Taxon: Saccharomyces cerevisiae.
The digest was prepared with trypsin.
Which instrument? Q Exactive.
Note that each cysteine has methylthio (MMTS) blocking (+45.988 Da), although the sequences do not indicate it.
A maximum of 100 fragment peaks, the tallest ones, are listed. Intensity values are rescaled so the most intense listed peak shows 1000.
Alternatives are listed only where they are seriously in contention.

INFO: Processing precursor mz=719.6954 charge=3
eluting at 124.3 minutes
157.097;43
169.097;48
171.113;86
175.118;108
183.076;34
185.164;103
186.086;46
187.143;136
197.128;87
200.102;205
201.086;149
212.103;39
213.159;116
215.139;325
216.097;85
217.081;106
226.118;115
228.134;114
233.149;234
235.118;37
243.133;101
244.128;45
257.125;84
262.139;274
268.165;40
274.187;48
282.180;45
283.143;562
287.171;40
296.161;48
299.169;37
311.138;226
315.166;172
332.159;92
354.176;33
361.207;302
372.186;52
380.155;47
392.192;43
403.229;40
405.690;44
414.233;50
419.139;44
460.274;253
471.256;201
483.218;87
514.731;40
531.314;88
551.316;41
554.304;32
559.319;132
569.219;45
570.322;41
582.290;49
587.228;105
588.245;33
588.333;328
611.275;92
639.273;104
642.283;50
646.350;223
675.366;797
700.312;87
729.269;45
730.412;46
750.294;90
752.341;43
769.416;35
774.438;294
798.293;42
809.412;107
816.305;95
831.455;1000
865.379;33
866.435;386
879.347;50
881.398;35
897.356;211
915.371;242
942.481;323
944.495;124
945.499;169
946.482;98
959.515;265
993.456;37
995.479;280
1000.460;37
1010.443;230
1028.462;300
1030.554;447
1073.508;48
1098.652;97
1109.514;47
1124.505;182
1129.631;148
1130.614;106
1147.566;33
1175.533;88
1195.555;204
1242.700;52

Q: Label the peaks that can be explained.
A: y2 +DK (262.139); y3 +V (361.207); y4 +V (460.274); y5 +A (531.314); y6 +G (588.333); y7 +S (675.366); y8 +V (774.438); y9 +G (831.455); y10 +Q (959.515); y11 +A (1030.554); y12 +V (1129.631); y13 +L (1242.700); b2 +YF (311.138); b6 (729.269); b7 +S (816.305); b8 +V (915.371); b9 +L (1028.462); y2-H2O (244.128); y6-H2O (570.322); y10-NH3 (942.481); y10-H2O^2 (471.256); b3-H2O (380.155); b7-H2O (798.293); b8-H2O (897.356); b9-H2O (1010.443); b10-H2O (1109.514); a2 (283.143); a9 (1000.460); GV internal (157.097); VA internal (171.113); VL-CO internal (185.164); QG internal (186.086); AQ internal (200.102); VL internal (213.159); SGA internal (216.097); SE internal (217.081); GAV internal (228.134); AQG internal (257.125); VAQ internal (299.169); VSGA internal (315.166); QGVS internal (372.186); SESD internal (419.139)

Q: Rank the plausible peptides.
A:
1. YFSESDSVLVAQGVSGAVVDK (near certain, 99%)

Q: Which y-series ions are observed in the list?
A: y2, y3, y4, y5, y6, y7, y8, y9, y10, y11, y12 and y13.

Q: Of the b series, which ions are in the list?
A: b2, b6, b7, b8 and b9.

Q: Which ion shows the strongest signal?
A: The peak at m/z 831.455 is assigned to y9, which represents the last 9 residues (GVSGAVVDK), charge 1+.